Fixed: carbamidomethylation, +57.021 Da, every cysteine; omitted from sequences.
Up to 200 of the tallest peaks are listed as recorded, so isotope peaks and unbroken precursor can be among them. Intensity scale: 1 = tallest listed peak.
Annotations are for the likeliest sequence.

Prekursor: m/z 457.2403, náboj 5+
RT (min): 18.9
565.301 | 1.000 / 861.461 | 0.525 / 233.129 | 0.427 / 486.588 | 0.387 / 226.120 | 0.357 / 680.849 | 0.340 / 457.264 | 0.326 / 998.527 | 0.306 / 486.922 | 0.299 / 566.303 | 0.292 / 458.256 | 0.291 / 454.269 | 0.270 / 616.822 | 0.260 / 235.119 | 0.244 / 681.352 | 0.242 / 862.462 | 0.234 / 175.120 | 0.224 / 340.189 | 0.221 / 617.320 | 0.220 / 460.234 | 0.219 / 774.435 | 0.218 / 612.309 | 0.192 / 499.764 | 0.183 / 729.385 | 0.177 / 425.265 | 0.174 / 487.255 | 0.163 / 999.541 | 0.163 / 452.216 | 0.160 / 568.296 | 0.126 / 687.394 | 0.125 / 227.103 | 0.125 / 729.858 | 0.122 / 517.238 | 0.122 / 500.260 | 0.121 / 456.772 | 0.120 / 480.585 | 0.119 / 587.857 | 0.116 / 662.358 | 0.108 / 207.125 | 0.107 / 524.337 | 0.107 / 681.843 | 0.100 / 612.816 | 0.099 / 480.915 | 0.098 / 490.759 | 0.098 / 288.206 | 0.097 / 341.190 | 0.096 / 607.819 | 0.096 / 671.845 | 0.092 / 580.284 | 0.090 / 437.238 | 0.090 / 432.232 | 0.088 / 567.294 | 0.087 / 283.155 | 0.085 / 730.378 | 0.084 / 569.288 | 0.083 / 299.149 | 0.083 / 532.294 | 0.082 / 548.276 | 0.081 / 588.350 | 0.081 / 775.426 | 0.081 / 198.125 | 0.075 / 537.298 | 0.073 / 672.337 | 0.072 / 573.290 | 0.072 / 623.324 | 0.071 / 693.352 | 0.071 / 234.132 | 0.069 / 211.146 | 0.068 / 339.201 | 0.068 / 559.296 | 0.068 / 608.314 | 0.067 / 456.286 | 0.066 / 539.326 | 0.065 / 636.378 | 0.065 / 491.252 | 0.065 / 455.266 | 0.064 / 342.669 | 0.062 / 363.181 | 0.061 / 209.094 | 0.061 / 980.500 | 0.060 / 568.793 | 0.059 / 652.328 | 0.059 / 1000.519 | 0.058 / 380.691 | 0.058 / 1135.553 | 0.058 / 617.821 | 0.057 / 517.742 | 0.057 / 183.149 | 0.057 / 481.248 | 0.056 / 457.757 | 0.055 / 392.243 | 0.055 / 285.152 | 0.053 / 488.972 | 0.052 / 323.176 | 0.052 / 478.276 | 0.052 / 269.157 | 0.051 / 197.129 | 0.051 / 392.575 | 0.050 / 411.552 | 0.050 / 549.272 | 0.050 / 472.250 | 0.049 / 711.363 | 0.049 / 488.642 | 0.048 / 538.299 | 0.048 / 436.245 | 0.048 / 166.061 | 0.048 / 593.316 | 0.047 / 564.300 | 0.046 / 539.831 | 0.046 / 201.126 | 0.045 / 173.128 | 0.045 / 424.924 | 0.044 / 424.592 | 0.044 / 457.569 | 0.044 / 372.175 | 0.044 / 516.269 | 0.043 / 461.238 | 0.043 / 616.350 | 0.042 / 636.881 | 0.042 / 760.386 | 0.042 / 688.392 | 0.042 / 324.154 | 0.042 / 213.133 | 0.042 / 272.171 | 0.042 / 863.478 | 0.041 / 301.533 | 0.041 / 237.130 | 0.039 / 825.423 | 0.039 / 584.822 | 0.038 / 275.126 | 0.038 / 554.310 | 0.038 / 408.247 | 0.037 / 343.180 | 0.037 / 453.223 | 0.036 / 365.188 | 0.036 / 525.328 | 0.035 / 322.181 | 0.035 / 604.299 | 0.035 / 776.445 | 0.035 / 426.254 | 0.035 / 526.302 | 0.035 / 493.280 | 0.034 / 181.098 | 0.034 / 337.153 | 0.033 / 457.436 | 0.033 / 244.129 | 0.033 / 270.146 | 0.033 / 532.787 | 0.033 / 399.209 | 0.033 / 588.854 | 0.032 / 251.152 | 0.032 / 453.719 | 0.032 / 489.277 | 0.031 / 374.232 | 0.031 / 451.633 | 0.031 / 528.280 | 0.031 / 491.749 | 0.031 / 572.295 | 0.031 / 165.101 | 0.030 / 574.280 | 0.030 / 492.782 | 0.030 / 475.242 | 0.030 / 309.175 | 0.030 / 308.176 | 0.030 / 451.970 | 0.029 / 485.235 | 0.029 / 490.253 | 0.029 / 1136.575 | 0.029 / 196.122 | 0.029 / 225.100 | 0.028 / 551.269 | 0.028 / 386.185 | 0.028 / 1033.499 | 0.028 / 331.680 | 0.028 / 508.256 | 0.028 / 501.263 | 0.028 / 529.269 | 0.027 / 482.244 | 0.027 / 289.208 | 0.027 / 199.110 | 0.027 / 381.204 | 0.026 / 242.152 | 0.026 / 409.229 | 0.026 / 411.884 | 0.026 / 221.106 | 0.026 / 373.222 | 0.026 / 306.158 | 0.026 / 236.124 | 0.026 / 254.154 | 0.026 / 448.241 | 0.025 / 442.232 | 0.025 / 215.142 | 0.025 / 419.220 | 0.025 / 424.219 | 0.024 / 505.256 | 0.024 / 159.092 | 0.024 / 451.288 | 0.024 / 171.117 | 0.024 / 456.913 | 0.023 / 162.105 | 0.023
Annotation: 175.120 y1, 183.149 a2, 198.125 int(PQ-CO), 199.110 int(PE-CO), 207.125 int(PH-CO), 209.094 int(PE-H2O), 211.146 b2, 213.133 y3++, 225.100 int(HS), 226.120 int(PQ), 227.103 int(PE), 235.119 int(PH), 236.124 int(PH) 13C, 251.152 int(HL), 254.154 y4-NH3++, 275.126 int(HH), 288.206 y2, 289.208 y2 13C, 306.158 int(APH), 322.181 b3-H2O, 323.176 int(PQP), 340.189 b3, 341.190 b3 13C, 363.181 int(GAPH), 411.552 y10+++, 411.884 y10+++ 13C, 425.265 y3, 437.238 b4, 452.216 int(PEPQ), 453.223 int(PEPQ) 13C, 460.234 int(PGAPH), 461.238 int(PGAPH) 13C, 486.588 y13+++, 486.922 y13+++ 13C, 487.255 y13+++ 13C2, 490.759 y8-H2O++, 491.252 y8-NH3++, 491.749 y8-NH3++ 13C, 499.764 y8++, 524.337 y4, 548.276 b5-NH3, 549.272 int(PEPQP), 559.296 y9-H2O++, 565.301 b5, 566.303 b5 13C, 568.296 y9++, 568.793 y9++ 13C, 573.290 y15+++, 607.819 y10-H2O++, 616.822 y10++, 617.320 y10++ 13C, 617.821 y10++ 13C2, 652.328 y11++, 662.358 b6, 671.845 y12-H2O++, 672.337 y12-NH3++, 680.849 y12++, 681.352 y12++ 13C, 687.394 y5, 688.392 y5 13C, 711.363 b13++, 729.385 y13++, 774.435 y6, 825.423 b7, 861.461 y7, 862.462 y7 13C, 980.500 y8-H2O, 998.527 y8, 1033.499 b10-NH3
Candidate peptides:
* LPEPQPYPGAPHHSSYVHLR (99%)
Chemical formula: C105H152N30O28; Calculated mass: 2281.1392 Da; Precursor mass error: +11.3 ppm; Cleavages seen: 18 of 19; Protein match: Collagen alpha-1(XVIII) chain (COL18A1, P39060); Residues: 1543-1562; Taxon: Homo sapiens; Neutral mass: 2281.165 Da; Order taken from the database: L1-P2

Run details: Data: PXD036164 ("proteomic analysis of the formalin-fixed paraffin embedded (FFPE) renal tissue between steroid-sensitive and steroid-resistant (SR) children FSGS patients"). The sample comes from Homo sapiens. Sample conditions: material: kidney biopsy, formalin-fixed paraffin-embedded; clinical group: focal segmental glomerulosclerosis (children). Peptides were produced with trypsin as the protease. Acquisition details: instrument Q Exactive HF, fragmentation HCD.